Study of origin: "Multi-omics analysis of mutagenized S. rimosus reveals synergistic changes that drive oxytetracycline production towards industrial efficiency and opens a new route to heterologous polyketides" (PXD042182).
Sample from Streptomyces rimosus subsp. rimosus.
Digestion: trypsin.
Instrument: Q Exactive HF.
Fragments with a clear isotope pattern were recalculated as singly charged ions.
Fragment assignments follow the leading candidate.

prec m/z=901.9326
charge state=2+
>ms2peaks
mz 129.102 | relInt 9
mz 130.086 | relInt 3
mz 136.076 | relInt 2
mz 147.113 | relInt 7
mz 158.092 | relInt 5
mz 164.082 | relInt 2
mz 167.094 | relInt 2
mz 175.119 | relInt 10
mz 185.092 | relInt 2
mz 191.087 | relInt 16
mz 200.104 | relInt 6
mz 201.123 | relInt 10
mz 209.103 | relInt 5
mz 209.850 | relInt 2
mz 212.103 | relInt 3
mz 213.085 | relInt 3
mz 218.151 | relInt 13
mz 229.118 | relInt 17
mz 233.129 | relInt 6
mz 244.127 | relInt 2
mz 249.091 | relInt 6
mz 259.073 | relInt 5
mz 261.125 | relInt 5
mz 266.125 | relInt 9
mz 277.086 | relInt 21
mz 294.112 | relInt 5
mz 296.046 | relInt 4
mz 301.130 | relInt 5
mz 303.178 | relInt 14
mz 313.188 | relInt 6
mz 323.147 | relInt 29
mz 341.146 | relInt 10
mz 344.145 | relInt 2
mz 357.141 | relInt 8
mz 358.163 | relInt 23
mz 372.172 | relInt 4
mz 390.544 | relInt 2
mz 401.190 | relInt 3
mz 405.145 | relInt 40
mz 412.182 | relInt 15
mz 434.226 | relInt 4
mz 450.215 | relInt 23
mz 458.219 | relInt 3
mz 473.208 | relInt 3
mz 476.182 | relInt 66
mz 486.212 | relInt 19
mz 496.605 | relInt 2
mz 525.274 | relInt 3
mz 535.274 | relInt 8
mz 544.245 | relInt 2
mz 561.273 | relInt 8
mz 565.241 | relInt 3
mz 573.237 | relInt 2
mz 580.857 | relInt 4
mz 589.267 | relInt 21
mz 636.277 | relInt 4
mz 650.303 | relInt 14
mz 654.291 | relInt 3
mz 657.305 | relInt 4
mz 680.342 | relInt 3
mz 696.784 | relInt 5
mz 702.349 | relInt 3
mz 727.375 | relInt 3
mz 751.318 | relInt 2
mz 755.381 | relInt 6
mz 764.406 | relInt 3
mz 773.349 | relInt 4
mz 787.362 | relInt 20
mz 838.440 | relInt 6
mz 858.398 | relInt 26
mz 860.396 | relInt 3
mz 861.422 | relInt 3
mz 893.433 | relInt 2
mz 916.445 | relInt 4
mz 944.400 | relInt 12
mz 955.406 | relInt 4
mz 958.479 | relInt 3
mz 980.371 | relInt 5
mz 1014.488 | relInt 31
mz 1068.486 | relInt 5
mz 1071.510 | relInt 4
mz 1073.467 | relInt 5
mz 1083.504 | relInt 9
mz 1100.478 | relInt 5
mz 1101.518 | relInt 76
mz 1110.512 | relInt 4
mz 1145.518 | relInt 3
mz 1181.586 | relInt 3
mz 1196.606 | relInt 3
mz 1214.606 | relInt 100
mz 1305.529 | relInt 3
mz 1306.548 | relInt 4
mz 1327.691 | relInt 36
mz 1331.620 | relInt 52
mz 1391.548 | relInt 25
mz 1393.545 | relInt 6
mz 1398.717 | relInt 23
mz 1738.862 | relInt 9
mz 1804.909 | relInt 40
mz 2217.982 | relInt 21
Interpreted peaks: y1 +K at 147.113, y2 +A at 218.151, y4 +SE at 434.226, y5 +T at 535.274, y6 +D at 650.303, y7 +H at 787.362, y8 +A at 858.398, y10 +GV at 1014.488, y11 +S at 1101.518, y12 +I at 1214.606, y13 +I at 1327.691, y14 +A at 1398.717, b2 +M[Oxidation]E at 277.086, b3 +Q at 405.145, b4 +A at 476.182, b5 +I at 589.267, b6 +I at 702.349, y1-H2O at 129.102, y1-NH3 at 130.086, y2-NH3 at 201.123, y11-H2O at 1083.504, y15-NH3++ at 755.381, b2-CH4SO at 213.085, b2-H2O at 259.073, b3-CH4SO at 341.146, b4-CH4SO at 412.182, a2 at 249.091, a5 at 561.273, int. QA at 200.104, int. AH at 209.103, int. QAI at 313.188
Interpretation: M[Oxidation]EQAIISGVAHDTSEAK
How sure: high, 99%
Alternatives: none
Calculated mass: 1801.8516 Da
Intensity explained: 54%
Organism: Streptomyces rimosus
Peptide ends: one end was not made by the enzyme